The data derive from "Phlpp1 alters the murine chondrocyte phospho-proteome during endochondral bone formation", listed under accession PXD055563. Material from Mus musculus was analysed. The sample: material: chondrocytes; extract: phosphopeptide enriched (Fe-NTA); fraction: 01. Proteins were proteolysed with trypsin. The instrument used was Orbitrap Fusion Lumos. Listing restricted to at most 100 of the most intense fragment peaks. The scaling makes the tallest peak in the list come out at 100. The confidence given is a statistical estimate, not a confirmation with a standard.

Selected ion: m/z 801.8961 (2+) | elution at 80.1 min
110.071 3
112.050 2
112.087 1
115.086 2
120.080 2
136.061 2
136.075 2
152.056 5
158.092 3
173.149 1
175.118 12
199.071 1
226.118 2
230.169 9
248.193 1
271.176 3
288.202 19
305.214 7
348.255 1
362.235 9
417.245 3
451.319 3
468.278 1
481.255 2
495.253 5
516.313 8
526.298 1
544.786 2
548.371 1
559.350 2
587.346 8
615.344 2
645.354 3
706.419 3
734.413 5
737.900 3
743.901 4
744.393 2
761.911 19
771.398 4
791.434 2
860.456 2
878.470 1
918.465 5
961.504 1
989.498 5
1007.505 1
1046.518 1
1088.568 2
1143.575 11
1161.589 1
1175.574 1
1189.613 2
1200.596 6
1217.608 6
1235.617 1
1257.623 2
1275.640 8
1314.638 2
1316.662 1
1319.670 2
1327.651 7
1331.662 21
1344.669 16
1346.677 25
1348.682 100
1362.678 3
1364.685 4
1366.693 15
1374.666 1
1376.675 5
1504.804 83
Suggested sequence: [+304.2071]-GPQFGS[+79.9663]EVELR
Match confidence: 0.99
Mods: a TMTpro tag on the N-terminus and phosphorylation on S6
Elemental formula: C61[13C]7H109N16[15N]2O24P
Theoretical neutral mass: 1601.7775 Da
Mass error: +0.1 ppm
Explained intensity: 25%
Bond coverage: 9 of 10
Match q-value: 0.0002
Protein: Angiotensin-converting enzyme (Ace, P09470)
Protein positions: 1300-1310
Protein's organism: Mus musculus
Observed mass: 1601.778 Da
Stretches of unproven order: P2-Q3
Marked peaks:
y1	175.118
y2	288.202
y3	417.245
y4	516.313
y5	645.354
b1	362.235
b3	587.346
b4	734.413
b5	791.434
y1-NH3	158.092
y2-NH3	271.176
y7-H3PO4	771.398
y8-H3PO4	918.465
y9-H3PO4	1046.518
y10-H3PO4	1143.575
b6-H3PO4	860.456
b7-H3PO4	989.498
b8-H3PO4	1088.568
b9-H3PO4	1217.608
a3	559.350
a4	706.419
imm(R-NH3)	112.087
imm(F)	120.080
intact tag	305.214